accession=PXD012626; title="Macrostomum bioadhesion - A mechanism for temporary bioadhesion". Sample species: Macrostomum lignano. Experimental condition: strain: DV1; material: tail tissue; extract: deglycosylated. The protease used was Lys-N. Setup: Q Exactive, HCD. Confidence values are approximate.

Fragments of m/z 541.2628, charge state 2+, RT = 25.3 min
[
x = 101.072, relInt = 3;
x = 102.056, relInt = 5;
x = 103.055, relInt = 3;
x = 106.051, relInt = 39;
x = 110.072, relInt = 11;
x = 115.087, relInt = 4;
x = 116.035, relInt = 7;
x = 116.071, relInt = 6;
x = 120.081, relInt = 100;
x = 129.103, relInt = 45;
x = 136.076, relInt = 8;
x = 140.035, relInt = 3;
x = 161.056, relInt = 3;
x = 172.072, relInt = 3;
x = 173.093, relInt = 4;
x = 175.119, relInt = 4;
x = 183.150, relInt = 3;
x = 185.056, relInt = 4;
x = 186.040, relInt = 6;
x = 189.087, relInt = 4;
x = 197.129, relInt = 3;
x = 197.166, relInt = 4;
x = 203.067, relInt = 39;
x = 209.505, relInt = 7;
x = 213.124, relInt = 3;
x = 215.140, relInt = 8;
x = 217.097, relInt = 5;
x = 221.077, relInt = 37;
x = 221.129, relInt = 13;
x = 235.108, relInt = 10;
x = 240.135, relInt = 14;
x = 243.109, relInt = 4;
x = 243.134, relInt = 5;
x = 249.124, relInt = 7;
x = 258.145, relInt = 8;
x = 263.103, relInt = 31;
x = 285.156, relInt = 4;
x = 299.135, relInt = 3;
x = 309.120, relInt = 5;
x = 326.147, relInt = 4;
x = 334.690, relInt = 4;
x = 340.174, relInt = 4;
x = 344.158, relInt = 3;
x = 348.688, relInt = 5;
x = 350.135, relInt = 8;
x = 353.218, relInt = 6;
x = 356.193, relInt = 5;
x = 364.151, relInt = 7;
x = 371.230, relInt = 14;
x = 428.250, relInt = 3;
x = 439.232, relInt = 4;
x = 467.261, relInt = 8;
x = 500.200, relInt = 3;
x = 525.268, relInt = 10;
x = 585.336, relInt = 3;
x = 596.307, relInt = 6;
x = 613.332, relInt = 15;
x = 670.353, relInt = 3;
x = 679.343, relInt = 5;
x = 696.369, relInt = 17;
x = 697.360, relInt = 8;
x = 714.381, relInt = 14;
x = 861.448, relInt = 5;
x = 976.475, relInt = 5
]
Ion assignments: 102.06 [immonium E]; 106.05 [y1]; 120.08 [immonium F]; 172.07 [internal GN]; 173.09 [internal AT]; 203.07 [y2-H2O]; 215.14 [internal EI-CO]; 221.08 [y2]; 221.13 [internal TF-CO]; 235.11 [internal FD-CO]; 240.14 [b2-H2O]; 243.11 [internal GNA]; 243.13 [internal EI]; 249.12 [internal TF]; 258.15 [b2]; 263.10 [internal FD]; 285.16 [internal IGN]; 344.16 [internal GNAT]; 348.69 [b7-H2O^2]; 350.14 [y3-H2O]; 353.22 [b3-H2O]; 356.19 [internal IGNA]; 364.15 [internal TFD]; 371.23 [b3]; 428.25 [b4]; 525.27 [b5-NH3]; 585.34 [a6]; 596.31 [b6-NH3]; 613.33 [b6]; 696.37 [b7-H2O]; 697.36 [b7-NH3]; 714.38 [b7]; 861.45 [b8]; 976.48 [b9]
Likeliest peptide: KEIGNATFDS
Match probability: 0.99
Modifications: none | Error: +2.1 ppm | Explained intensity: 72% | Backbone bonds with an ion: 7 of 9 | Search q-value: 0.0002 | Residues the ladder does not order: K1-E2, N5-A6